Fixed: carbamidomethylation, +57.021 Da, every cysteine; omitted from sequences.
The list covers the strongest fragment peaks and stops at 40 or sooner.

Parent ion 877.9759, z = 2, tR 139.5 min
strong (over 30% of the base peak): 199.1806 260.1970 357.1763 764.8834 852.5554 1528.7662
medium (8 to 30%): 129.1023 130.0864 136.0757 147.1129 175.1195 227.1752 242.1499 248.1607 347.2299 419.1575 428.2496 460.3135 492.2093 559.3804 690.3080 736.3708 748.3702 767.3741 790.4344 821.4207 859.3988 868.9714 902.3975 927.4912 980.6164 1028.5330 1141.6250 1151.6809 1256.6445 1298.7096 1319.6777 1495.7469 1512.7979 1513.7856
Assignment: LIGGSADLTHSNLTDIK (99%)
Elemental formula: C75H127N21O27 | Calculated mass: 1753.9210 Da | Intensity explained: 50% | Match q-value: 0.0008
Assigned peaks: 129.1023 y1-H2O, 130.0864 y1-NH3, 147.1129 y1, 199.1806 a2, 227.1752 b2, 260.1970 y2, 428.2496 b5, 736.3708 y14++, 748.3702 b15++, 764.8834 y15++, 790.4344 y7, 821.4207 y16++, 868.9714 parent-H2O++, 927.4912 y8, 1028.5330 y9, 1141.6250 y10, 1256.6445 y11, 1495.7469 b15, 1528.7662 y15

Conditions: Proteins were subjected to digestion with trypsin. Instrument: Q Exactive (fragmentation by HCD).